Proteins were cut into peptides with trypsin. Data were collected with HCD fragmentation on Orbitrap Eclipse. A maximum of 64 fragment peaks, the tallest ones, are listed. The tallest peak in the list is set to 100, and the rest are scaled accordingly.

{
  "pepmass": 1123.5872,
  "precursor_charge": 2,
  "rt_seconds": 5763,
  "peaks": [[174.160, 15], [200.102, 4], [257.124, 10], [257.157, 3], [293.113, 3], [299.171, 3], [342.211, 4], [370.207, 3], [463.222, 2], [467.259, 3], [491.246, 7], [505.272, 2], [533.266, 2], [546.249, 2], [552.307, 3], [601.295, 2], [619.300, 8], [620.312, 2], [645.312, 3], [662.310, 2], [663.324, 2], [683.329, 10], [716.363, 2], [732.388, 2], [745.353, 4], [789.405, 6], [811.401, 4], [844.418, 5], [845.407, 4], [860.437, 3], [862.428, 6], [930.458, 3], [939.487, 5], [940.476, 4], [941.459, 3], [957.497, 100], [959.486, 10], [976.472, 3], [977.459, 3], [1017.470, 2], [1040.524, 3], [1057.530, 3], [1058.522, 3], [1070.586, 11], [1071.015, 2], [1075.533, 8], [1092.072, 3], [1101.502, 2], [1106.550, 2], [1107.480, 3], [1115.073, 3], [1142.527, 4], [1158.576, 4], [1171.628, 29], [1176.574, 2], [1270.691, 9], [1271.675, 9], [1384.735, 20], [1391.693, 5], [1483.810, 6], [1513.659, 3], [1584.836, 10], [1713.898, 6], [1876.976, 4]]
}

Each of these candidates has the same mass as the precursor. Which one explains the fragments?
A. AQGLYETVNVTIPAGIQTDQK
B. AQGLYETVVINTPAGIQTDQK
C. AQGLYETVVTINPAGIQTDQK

Candidate A. For the b and y ions, the match counts are 23 for A, 17 for B and 17 for C.

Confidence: 99%
Peaks accounted for: 491.25 = y4, 619.30 = y5, 732.39 = y6, 789.41 = y7, 860.44 = y8, 957.50 = y9, 1070.59 = y10, 1171.63 = y11, 1270.69 = y12, 1384.74 = y13, 1483.81 = y14, 1584.84 = y15, 1713.90 = y16, 1876.98 = y17, 200.10 = b2, 257.12 = b3, 370.21 = b4, 533.27 = b5, 662.31 = b6, 862.43 = b8, 976.47 = b9, 1075.53 = b10, 1176.57 = b11, 601.30 = y5-H2O, 939.49 = y9-H2O, 940.48 = y9-NH3, 930.46 = y17-NH3++, 745.35 = b7-H2O, 844.42 = b8-H2O, 845.41 = b8-NH3, 1057.53 = b10-H2O, 1058.52 = b10-NH3, 1158.58 = b11-H2O, 1271.68 = b12-H2O, 342.21 = a4, 505.27 = a5, 1115.07 = precursor-NH3++, 293.11 = int. YE, 299.17 = int. QGL, 467.26 = int. PAGIQ